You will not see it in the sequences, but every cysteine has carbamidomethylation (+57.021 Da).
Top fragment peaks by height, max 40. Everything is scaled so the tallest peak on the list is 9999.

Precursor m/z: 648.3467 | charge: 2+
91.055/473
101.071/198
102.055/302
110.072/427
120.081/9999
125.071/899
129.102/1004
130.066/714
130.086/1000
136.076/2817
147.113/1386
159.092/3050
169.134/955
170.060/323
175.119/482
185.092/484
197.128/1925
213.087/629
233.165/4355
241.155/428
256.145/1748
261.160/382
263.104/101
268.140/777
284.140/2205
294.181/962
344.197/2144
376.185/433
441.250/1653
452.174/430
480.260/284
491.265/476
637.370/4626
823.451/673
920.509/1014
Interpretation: LFDPWPVFFK (99%)
Elemental formula: C69H90N12O13
Mass error: +2.9 ppm
Matched intensity: 83%
Backbone bonds with an ion: 7 of 9
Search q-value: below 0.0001
Precursor neutral mass: 1294.679 Da
Peak annotations: 147.113 -> y1 | 294.181 -> y2 | 441.250 -> y3 | 637.370 -> y5 | 823.451 -> y6 | 920.509 -> y7 | 261.160 -> b2 | 376.185 -> b3 | 129.102 -> y1-H2O | 130.086 -> y1-NH3 | 233.165 -> a2 | 169.134 -> PV-CO internal | 185.092 -> DP-CO internal | 197.128 -> PV internal | 213.087 -> DP internal | 256.145 -> PW-CO internal | 263.104 -> FD internal | 284.140 -> PW internal | 344.197 -> PVF internal | 480.260 -> PWPV internal | 491.265 -> PVFF internal | 120.081 -> immonium F | 159.092 -> immonium W

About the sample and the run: Taxonomy: Arabidopsis thaliana. Conditions of this sample: strain: Col-0; material: roots; treatment: naphthyl acetic acid; dose: 5 µM; time: 3 days after treatment (17 days growth); medium: 0.3x Murashige and Skoog, 1% sucrose, liquid; extract: anti-GFP co-immunoprecipitation of crosslinked microsomes. The peptides result from digestion with trypsin. MS used: Q Exactive.